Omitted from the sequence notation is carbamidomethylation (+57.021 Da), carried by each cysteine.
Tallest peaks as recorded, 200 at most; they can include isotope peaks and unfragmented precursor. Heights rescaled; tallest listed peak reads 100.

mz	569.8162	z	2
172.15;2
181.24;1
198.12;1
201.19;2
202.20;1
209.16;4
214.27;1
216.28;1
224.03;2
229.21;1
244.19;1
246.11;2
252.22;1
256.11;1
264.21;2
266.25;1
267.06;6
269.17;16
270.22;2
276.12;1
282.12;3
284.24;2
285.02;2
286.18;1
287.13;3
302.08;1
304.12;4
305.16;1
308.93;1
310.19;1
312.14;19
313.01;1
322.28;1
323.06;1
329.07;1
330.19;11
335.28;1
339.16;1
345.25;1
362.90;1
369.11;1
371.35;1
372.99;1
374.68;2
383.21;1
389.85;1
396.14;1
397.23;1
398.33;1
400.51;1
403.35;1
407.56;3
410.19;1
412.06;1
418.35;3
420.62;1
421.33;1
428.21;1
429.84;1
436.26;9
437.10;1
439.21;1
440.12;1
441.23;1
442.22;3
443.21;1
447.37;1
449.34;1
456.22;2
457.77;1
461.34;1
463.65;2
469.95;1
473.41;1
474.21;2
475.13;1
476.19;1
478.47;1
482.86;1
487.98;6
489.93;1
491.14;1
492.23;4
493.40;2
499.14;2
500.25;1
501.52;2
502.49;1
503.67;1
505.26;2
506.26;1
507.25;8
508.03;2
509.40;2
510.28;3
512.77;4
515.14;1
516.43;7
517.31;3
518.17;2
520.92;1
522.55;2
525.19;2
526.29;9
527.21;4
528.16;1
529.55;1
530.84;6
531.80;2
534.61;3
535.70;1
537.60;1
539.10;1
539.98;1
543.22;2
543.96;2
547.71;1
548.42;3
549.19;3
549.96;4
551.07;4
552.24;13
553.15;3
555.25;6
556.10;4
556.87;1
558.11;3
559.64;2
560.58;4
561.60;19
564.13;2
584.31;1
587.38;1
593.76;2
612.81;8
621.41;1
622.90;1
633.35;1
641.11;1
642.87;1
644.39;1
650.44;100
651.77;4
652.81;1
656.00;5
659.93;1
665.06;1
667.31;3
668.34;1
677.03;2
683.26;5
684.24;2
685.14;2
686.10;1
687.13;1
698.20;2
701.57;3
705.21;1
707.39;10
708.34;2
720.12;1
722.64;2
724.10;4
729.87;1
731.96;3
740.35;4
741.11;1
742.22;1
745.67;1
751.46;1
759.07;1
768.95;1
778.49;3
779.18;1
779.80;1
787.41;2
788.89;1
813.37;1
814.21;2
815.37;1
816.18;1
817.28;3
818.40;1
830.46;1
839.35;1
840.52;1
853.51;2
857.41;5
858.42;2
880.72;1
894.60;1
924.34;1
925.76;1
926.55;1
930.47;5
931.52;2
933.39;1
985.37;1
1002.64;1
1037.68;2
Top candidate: HALK(+6)GAGTDEK(+6)
Posterior probability: 99%
Calculated mass: 1137.6181 Da
Precursor mass error: -0.2 ppm
Matched intensity: 17%
Bond coverage: 4 of 10
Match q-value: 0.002
Measured neutral mass: 1137.618 Da
Residues whose order the peaks leave open: H1-A2, L3-K4, G5-A6, G7-D9, E10-K11
Ion assignments: precursor-NH3++ 561.60 | b7-H2O++ 312.14 | y5-H2O++ 269.17 | y5 555.25 | y7 683.26 | b9 857.41 | y9 930.47 | b2 209.16 | b3-H2O 304.12 | y2 282.12 | y2-H2O 264.21 | b9 isotope 858.42 | y9 isotope 931.52 | y7 isotope 684.24

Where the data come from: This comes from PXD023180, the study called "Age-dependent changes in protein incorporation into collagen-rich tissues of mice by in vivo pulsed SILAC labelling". The sample material stems from Mus musculus. Experimental condition: treatment: pulsed SILAC heavy lysine diet. The peptides result from digestion with trypsin. Fragmentation method: CID. The fragment scans are low resolution (about ±0.5 m/z).